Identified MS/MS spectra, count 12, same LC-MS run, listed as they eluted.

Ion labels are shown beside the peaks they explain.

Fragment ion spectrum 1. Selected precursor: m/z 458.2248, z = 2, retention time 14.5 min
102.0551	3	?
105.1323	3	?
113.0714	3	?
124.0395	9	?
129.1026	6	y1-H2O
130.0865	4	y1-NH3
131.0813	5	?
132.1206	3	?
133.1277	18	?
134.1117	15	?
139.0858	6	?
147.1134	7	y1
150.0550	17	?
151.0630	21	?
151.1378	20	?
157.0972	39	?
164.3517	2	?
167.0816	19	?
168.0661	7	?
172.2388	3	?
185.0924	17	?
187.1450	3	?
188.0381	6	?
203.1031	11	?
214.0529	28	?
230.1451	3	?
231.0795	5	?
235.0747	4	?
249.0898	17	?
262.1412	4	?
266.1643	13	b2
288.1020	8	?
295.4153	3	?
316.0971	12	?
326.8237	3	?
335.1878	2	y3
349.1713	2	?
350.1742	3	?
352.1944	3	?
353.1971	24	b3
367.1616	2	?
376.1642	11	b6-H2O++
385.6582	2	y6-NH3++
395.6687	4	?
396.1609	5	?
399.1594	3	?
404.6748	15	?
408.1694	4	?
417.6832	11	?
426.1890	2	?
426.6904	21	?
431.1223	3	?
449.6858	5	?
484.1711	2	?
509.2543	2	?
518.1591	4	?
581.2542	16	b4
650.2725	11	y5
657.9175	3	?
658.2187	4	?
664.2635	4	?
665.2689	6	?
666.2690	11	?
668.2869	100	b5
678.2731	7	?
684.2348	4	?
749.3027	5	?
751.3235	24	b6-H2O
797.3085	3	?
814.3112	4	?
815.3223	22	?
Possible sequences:
#1 KHSC[+125.0477]STK	probable, 85%
#2 other	unlikely, 15%

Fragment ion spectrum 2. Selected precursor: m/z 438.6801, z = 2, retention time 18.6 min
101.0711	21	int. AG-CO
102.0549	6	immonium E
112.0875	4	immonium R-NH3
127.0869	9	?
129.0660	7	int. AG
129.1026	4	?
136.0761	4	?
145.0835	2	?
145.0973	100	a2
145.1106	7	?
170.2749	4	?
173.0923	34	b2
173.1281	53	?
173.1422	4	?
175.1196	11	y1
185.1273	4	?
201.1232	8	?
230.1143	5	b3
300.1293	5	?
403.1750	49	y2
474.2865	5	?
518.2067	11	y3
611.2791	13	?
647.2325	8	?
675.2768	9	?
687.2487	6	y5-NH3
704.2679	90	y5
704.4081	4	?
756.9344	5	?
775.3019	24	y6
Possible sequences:
#1 TAGEDC[+125.0477]R	probable, 90%

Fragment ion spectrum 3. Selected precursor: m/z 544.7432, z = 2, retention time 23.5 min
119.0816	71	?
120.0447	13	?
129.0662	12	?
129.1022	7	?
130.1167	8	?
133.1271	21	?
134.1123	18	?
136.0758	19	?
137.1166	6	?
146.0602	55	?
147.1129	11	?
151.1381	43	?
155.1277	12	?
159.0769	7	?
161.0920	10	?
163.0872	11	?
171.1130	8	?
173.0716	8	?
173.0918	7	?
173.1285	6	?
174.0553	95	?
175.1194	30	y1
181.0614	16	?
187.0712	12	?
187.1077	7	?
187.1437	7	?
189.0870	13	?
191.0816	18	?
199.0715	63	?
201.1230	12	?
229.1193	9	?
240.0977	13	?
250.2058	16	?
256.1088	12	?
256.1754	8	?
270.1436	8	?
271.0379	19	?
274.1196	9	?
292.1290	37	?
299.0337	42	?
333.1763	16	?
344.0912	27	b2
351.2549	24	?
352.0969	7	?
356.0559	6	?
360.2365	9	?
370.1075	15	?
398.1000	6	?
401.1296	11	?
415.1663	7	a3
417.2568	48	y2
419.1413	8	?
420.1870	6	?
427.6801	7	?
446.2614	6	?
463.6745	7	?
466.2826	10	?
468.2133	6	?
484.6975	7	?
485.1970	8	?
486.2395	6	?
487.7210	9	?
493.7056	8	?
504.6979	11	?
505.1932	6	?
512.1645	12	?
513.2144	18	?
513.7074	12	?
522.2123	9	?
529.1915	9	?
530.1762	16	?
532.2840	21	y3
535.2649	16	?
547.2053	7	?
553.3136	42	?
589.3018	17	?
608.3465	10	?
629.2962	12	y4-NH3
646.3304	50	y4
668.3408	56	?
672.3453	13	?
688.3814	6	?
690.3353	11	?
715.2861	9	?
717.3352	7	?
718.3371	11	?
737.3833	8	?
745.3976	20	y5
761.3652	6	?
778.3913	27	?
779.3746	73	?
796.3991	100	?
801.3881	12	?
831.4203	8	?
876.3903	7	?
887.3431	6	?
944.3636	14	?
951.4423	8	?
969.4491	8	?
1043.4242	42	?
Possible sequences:
#1 C[+125.0477]DVNDK[+114.0429]R	probable, 90%

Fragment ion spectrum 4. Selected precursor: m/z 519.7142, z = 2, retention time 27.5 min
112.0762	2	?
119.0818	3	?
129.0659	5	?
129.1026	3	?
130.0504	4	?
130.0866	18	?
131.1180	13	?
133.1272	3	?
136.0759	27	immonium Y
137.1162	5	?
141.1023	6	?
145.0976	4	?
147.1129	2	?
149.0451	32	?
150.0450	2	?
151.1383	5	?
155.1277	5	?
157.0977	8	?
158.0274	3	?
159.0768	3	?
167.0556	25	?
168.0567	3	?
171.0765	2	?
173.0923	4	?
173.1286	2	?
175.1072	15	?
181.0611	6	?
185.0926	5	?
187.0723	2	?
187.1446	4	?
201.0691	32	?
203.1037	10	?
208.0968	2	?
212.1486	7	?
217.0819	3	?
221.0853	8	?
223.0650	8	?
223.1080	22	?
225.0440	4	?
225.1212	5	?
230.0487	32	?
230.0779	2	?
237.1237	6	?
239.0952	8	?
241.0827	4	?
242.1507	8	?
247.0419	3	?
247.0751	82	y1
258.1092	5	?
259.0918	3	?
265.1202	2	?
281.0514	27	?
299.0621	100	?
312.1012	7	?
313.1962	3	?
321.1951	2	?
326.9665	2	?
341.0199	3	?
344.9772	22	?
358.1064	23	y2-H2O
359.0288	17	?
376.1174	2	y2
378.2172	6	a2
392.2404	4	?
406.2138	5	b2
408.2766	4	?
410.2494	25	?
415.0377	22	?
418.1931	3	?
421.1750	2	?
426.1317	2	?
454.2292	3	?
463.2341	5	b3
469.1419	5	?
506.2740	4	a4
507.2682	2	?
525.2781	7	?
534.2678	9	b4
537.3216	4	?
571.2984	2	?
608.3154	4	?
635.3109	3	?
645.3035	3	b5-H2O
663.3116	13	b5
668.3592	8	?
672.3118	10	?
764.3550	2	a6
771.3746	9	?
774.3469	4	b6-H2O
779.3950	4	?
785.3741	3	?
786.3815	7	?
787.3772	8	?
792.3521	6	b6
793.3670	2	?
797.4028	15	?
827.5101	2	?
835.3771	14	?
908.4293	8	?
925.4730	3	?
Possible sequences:
#1 K[+114.0429]YGAEEC[+125.0477]	probable, 90%

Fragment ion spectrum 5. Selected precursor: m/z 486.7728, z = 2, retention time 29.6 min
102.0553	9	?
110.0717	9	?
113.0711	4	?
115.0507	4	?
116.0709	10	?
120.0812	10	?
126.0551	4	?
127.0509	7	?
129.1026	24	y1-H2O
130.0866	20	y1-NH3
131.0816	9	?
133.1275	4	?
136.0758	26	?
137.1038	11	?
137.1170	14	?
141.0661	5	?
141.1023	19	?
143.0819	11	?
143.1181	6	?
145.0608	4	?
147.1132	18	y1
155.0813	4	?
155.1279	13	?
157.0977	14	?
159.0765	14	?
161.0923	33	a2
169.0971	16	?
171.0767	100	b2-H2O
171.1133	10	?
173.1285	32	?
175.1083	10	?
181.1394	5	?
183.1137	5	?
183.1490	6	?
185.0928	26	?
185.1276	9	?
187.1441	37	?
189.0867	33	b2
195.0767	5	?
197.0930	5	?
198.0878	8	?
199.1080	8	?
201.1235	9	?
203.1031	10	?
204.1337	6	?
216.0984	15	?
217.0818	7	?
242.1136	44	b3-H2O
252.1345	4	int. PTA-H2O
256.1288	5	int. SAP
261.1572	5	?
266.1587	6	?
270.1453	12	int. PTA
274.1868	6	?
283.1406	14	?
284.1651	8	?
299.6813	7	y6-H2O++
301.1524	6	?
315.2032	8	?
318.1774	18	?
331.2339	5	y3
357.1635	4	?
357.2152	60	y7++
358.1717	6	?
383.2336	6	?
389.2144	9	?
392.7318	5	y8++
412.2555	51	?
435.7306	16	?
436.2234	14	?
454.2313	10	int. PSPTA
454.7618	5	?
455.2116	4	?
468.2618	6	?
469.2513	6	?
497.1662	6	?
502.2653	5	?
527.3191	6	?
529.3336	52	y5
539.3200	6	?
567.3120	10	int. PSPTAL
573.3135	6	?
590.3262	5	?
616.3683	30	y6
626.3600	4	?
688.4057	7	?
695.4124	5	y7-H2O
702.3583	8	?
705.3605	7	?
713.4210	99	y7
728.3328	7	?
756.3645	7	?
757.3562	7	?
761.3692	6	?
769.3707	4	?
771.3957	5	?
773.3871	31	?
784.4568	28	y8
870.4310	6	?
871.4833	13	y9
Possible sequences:
#1 TSAPSPTALK	confident, 99%
Probable second peptide in the scan: TGGAYIPPAK, 2+, precursor 487.77. Ions: b2 159.0765, b3 216.0984, y3 315.2032, y4 412.2555, y6 688.4057

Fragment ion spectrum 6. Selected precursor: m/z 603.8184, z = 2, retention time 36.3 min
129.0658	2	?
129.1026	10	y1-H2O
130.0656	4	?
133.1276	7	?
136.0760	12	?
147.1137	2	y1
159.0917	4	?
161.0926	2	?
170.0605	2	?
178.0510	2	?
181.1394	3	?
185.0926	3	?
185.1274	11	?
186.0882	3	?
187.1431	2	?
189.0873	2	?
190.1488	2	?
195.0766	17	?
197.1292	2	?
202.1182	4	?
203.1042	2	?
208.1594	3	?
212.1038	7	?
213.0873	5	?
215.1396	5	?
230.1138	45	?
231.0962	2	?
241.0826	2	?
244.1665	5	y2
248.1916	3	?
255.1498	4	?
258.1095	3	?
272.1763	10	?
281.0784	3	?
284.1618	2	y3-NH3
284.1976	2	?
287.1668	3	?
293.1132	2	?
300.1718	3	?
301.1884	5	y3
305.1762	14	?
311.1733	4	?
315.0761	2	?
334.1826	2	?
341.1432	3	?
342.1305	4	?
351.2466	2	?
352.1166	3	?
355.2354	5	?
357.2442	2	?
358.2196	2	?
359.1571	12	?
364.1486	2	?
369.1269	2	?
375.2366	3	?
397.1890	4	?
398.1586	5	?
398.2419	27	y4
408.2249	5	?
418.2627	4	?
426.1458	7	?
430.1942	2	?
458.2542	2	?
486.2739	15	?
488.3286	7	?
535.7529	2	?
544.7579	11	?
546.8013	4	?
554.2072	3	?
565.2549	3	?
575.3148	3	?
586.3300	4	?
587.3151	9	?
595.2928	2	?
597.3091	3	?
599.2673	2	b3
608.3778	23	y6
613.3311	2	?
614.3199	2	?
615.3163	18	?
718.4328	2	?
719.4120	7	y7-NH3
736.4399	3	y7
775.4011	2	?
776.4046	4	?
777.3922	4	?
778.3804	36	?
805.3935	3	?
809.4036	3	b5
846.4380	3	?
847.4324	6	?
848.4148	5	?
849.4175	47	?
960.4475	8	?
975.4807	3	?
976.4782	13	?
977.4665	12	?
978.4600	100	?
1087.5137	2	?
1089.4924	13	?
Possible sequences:
#1 C[+125.0477]K[+114.0429]QPLPGPK	probable, 90%

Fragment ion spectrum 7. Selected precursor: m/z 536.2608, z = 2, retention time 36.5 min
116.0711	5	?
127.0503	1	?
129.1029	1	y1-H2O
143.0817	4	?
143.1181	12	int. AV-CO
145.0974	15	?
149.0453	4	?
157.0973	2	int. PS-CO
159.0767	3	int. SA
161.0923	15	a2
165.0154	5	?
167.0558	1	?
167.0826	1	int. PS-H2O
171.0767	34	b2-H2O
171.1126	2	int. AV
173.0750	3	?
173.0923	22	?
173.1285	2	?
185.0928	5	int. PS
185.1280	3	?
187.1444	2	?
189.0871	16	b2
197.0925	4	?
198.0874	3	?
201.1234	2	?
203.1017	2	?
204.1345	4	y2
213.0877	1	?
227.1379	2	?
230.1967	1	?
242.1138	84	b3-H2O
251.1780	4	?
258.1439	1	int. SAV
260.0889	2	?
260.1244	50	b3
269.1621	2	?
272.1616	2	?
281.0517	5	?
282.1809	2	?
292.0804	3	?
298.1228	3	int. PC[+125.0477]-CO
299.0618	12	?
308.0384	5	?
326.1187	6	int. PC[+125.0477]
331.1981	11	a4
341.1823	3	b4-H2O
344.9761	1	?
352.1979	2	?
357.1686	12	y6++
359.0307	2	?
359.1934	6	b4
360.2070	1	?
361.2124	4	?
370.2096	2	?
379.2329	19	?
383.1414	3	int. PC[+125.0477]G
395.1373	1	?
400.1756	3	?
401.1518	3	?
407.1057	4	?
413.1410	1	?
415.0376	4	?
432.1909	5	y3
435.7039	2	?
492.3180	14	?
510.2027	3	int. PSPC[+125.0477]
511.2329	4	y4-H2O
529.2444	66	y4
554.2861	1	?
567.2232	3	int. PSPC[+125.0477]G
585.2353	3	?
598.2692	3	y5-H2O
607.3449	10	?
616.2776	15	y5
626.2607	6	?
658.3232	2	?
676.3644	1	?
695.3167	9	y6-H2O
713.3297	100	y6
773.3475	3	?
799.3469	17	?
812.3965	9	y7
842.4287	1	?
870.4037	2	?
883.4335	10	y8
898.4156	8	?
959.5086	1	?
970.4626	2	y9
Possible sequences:
#1 TSAVPSPC[+125.0477]GK	probable, 90%

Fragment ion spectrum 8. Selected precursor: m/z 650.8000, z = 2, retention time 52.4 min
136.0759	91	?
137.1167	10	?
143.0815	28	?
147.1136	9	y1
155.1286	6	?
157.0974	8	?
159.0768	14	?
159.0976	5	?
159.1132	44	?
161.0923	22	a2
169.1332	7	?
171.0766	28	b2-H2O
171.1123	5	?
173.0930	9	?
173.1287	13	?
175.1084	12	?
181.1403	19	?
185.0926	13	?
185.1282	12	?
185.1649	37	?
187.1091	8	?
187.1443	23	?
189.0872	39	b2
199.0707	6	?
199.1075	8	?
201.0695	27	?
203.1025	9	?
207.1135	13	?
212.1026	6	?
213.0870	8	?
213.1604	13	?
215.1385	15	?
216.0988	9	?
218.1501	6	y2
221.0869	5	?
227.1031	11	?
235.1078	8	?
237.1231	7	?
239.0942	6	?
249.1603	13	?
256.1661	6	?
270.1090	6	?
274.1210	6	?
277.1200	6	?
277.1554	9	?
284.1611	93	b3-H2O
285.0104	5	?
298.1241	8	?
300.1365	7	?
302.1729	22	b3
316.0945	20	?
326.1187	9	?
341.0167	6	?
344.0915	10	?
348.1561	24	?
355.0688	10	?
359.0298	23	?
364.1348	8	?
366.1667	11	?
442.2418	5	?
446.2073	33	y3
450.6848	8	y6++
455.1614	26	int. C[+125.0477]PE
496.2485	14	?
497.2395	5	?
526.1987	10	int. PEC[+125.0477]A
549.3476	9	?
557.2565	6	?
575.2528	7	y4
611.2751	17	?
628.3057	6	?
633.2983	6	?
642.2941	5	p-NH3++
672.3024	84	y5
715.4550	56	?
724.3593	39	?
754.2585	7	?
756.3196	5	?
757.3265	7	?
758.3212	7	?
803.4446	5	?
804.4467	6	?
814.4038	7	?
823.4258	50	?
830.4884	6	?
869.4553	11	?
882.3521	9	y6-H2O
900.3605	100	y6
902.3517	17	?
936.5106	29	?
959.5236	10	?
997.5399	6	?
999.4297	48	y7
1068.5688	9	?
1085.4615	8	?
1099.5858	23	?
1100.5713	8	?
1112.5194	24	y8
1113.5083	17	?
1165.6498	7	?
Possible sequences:
#1 STLVC[+125.0477]PEC[+125.0477]AK	probable, 90%

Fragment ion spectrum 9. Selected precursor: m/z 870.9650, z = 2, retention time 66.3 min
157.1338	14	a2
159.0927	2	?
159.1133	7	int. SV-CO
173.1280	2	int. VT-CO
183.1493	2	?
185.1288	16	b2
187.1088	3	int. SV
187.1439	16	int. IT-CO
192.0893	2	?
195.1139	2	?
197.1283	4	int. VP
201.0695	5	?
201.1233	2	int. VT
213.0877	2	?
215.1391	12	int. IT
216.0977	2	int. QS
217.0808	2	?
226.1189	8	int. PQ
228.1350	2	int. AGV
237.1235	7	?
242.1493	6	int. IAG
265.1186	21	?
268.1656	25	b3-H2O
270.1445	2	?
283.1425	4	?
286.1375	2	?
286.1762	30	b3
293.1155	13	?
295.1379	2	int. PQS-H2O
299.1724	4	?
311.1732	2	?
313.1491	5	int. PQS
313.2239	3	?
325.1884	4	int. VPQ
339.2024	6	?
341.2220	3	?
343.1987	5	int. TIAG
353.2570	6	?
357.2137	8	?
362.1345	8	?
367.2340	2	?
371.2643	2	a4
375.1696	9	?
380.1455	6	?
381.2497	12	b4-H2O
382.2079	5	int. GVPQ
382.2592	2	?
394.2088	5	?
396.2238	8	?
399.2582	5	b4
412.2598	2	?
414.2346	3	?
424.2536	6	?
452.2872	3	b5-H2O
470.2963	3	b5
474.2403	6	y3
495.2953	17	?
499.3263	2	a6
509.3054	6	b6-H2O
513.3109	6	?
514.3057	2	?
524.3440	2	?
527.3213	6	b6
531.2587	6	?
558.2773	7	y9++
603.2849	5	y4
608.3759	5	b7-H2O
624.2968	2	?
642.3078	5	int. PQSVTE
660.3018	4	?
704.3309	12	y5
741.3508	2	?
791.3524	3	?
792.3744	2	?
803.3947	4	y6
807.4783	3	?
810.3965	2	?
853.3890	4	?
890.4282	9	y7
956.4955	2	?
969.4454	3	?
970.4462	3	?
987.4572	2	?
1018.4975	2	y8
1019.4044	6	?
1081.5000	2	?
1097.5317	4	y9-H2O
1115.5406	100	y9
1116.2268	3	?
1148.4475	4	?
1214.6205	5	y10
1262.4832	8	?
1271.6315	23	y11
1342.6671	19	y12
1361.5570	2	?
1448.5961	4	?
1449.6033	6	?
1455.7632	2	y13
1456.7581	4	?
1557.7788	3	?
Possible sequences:
#1 AITIAGVPQSVTEC[+125.0477]VK	probable, 90%

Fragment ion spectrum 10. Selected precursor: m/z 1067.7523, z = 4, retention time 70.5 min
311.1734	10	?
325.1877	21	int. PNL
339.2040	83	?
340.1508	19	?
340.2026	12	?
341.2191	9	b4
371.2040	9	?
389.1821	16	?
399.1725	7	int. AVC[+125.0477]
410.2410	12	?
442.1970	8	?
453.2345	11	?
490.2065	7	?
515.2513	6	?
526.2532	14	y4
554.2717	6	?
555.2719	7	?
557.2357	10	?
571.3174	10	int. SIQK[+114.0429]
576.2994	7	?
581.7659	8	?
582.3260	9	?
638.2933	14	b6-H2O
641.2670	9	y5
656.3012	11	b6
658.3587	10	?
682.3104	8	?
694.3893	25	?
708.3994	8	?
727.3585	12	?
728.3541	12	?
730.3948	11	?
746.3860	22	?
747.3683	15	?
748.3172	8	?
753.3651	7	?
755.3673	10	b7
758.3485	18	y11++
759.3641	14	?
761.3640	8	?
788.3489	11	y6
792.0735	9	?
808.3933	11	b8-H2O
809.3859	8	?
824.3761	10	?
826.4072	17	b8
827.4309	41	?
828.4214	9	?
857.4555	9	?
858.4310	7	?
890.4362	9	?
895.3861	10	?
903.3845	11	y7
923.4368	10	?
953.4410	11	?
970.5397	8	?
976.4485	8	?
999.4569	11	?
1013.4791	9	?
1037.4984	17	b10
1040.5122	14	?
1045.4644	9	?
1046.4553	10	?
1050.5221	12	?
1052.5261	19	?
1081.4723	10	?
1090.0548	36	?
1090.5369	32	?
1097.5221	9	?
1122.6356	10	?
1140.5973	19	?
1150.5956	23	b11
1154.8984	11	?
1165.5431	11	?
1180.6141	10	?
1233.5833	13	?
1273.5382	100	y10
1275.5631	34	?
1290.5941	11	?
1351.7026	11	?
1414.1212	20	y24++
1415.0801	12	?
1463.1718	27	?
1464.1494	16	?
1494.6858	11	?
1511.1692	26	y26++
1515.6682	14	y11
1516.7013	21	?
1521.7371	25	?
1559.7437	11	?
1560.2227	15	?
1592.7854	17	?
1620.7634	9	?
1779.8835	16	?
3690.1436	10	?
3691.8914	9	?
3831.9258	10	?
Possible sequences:
#1 AVAVC[+125.0477]SVAPNLPPPPPSNSPSDSDSIQK[+114.0429]PSWDFDYDTK	probable, 90%

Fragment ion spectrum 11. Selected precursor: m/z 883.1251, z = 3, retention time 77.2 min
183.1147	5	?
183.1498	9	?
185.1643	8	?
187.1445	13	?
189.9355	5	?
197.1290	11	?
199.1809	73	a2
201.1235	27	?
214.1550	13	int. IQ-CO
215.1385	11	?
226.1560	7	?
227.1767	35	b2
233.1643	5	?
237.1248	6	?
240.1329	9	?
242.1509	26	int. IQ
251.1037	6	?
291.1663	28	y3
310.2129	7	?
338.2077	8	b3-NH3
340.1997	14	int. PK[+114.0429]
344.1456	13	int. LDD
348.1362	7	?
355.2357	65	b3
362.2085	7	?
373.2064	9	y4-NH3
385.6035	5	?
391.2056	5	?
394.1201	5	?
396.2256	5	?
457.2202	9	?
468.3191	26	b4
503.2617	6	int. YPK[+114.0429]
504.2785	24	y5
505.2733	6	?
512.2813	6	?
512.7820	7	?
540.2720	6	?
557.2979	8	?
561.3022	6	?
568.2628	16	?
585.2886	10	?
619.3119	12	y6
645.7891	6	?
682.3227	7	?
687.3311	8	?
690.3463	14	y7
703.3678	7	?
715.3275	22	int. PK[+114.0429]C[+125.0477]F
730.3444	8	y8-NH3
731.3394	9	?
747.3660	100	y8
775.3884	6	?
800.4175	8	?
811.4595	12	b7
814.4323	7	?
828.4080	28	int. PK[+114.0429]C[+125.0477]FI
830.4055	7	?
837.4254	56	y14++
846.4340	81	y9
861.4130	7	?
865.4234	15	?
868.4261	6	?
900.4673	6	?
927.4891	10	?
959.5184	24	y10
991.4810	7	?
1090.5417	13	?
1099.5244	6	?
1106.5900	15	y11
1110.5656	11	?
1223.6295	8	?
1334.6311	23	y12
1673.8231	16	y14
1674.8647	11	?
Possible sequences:
#1 IIQLLDDYPK[+114.0429]C[+125.0477]FIVGADNVGSK	probable, 90%

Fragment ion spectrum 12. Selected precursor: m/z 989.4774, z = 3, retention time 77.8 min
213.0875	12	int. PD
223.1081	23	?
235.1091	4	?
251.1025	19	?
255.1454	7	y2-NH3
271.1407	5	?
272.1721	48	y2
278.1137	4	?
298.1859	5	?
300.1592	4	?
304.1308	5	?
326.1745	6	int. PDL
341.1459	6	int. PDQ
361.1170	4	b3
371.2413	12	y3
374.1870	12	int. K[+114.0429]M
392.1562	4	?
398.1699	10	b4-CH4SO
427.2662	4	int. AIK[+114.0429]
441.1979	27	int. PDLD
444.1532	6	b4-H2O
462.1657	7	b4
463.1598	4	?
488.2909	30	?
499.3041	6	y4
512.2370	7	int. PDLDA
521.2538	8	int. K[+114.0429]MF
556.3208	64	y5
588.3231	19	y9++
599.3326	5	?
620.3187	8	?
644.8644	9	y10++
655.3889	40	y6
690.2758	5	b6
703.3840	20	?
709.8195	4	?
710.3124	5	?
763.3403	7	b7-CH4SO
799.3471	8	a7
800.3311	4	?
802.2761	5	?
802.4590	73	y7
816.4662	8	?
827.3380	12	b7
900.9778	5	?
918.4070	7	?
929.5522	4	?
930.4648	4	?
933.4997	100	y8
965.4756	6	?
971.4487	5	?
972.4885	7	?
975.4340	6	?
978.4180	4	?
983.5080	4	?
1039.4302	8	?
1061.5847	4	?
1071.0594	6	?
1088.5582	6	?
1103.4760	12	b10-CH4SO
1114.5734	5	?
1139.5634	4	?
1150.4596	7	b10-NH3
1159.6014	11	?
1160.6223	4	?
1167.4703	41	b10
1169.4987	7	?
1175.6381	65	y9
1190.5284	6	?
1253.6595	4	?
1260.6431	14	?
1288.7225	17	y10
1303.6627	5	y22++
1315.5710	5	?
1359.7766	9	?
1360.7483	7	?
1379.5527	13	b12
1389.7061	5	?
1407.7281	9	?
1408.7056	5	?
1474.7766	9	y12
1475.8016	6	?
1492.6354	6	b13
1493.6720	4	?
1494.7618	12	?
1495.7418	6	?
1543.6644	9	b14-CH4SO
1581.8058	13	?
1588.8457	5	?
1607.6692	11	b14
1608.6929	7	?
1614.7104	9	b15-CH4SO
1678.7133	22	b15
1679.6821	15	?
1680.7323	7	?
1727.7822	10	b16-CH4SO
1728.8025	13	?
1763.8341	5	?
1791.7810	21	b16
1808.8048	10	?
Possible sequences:
#1 [+42.0106]-M[+15.9949]NGTLDHPDQPDLDAIK[+114.0429]MFVGQVPR	confident, 99%

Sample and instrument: Sample origin: Homo sapiens. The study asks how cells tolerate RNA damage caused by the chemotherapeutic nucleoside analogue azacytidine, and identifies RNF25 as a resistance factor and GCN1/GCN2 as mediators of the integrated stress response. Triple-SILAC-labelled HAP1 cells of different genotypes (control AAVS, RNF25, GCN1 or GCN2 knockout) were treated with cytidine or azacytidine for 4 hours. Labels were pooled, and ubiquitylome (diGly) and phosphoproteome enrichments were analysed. Conditions of this sample: strain: HAP1; material: cells; dose: 5 µM; time: 4 hours; extract: diGly (ubiquitin remnant) peptide enrichment. The digesting enzyme was trypsin. Fragment spectra were generated by HCD and measured on Q Exactive Plus.